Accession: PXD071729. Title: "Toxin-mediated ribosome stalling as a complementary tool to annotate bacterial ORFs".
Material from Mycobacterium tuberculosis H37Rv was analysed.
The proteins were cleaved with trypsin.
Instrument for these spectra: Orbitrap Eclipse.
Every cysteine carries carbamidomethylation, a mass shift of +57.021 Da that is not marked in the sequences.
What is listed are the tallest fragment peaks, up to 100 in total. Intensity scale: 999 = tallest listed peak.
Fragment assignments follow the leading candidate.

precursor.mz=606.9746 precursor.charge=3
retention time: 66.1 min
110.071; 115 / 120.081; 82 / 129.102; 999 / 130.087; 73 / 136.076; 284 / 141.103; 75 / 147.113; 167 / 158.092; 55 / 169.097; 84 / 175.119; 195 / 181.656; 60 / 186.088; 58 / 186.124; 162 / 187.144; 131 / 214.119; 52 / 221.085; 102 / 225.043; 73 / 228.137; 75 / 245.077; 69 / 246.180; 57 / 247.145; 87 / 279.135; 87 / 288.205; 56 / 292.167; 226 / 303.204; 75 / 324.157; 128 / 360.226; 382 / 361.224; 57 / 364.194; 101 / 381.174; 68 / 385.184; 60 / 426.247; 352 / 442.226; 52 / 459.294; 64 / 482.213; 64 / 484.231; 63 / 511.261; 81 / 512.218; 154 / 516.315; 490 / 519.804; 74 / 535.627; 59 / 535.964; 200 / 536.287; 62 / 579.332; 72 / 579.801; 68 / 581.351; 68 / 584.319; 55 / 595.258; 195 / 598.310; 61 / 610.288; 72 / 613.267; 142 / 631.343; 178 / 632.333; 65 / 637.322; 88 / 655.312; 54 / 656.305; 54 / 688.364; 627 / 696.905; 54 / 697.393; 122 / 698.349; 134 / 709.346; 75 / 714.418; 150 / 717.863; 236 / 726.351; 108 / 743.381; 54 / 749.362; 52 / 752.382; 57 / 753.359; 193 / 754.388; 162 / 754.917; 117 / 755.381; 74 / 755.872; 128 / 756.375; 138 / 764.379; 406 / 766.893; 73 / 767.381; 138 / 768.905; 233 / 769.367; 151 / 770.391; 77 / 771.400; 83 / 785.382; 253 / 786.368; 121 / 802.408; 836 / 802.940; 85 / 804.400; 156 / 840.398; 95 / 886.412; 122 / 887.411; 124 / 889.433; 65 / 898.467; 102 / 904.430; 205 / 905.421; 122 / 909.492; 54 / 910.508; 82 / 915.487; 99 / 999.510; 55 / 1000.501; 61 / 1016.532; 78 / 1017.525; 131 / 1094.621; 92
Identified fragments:
  129.102 y1-H2O+
  130.087 y1-NH3+
  136.076 imm Y
  147.113 y1+
  214.119 int. GVG
  246.180 y2+
  292.167 b2+
  303.204 y3+
  324.157 int. PPE
  360.226 y4+
  361.224 a3+
  459.294 y5+
  512.218 int. PPEGM
  516.315 y6+
  613.267 int. PPEGMT
  631.343 y7+
  655.312 b6-NH3+
  688.364 y8+
  755.381 y16-H2O++
  755.872 y16-NH3++
  756.375 y16-NH3++ M+1
  764.379 y16++
  785.382 y9-NH3+
  802.408 y9+
  886.412 b8-H2O+
  887.411 b8-H2O+ M+1
  898.467 y10-NH3+
  904.430 b8+
  915.487 y10+
  1016.532 y11+
Matches:
  YKPPEGMTLNGDGVGGVK (confidence 0.99)
Modified residues: none
Molecular formula: C79H127N21O26S
Calculated mass: 1817.8982 Da
Explained intensity: 49%
Backbone bonds with an ion: 12 of 17
Species: Mycobacterium tuberculosis
Observed mass: 1817.902 Da
Order taken from the database: Y1-K2, P3-M7